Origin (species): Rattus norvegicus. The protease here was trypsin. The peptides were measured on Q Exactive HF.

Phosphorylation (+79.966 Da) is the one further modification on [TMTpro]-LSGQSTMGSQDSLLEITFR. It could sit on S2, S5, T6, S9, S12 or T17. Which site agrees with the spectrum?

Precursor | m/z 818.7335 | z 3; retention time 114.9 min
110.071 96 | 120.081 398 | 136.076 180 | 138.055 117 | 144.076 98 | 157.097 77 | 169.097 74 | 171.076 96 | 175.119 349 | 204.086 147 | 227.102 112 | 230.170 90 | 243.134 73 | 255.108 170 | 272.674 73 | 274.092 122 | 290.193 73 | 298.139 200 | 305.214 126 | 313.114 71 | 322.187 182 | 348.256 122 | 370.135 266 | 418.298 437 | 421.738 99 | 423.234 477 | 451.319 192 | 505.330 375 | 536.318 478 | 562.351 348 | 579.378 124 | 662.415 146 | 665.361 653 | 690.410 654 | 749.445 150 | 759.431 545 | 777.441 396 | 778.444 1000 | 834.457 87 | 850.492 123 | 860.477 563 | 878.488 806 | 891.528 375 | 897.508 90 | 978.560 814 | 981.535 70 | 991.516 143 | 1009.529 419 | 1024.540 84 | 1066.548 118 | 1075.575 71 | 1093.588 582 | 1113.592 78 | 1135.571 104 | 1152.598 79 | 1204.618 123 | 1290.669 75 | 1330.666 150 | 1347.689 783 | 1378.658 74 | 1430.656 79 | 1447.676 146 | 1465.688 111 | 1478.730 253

The modified residue is S9: [TMTpro]-LSGQSTMGS[Phospho]QDSLLEITFR. b6+ at 878.488, b7+ at 1009.529 and b8+ at 1066.548: consistent with S9, not with T6. Putting the modification on S9 matches y8+ at 978.560 and y9+ at 1093.588; putting it on S12 does not. Ion evidence (b5+ at 777.441, b6+ at 878.488 and b7+ at 1009.529) fits S9, not S5.

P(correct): 99%
Peak identities: 175.119 is y1+ | 322.187 is y2+ | 423.234 is y3+ | 536.318 is y4+ | 665.361 is y5+ | 778.444 is y6+ | 891.528 is y7+ | 978.560 is y8+ | 1093.588 is y9+ | 418.298 is b1+ | 505.330 is b2+ | 562.351 is b3+ | 690.410 is b4+ | 777.441 is b5+ | 878.488 is b6+ | 1009.529 is b7+ | 1066.548 is b8+ | 1075.575 is y9-H2O+ | 1204.618 is y10-NH3+ | 1290.669 is y11-H3PO4+ | 1347.689 is y12-H3PO4+ | 1478.730 is y13-H3PO4+ | 759.431 is b5-H2O+ | 860.477 is b6-H2O+ | 991.516 is b7-H2O+ | 1135.571 is b9-H3PO4+ | 1378.658 is b11-H3PO4+ | 1465.688 is b12-H3PO4+ | 662.415 is a4+ | 749.445 is a5+ | 850.492 is a6+ | 981.535 is a7+ | 243.134 is LE internal | 120.081 is immonium F | 305.214 is cleaved tag